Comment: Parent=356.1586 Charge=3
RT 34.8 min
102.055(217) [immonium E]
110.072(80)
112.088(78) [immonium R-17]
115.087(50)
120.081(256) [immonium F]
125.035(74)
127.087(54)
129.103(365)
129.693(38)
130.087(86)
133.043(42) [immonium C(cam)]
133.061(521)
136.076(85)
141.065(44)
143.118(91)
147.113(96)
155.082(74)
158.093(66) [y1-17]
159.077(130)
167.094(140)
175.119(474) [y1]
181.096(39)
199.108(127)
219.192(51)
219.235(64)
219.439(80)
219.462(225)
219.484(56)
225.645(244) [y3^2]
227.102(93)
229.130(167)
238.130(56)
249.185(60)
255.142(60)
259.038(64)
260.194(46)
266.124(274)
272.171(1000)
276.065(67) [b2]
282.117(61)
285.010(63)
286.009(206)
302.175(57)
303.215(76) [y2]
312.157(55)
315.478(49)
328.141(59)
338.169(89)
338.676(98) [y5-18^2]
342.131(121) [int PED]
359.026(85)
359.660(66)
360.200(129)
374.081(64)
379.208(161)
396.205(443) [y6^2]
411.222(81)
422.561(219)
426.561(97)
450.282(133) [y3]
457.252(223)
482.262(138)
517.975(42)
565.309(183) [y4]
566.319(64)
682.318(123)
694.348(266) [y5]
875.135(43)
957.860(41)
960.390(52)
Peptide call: DC(+57.02)PEDFKR
Match probability: 99%
Next best: -
Modified residues: carbamidomethylation on C2 | Chemical formula: C44H67N13O16S | Precursor error: -0.9 ppm | Matched intensity: 29% | Bond coverage: 6 of 7 | Organism: Homo sapiens | Observed mass: 1065.454 Da | Order not fixed by the main ion series: D1-C2

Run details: Sampled organism(s): Homo sapiens. Experimental condition: material: CD4+ T helper cells (TH0 culture); treatment: UV crosslinking; extract: oligo-dT RNA interactome capture eluate, RNase treated. Digest: trypsin. MS instrument: Q Exactive HF | fragmentation: HCD.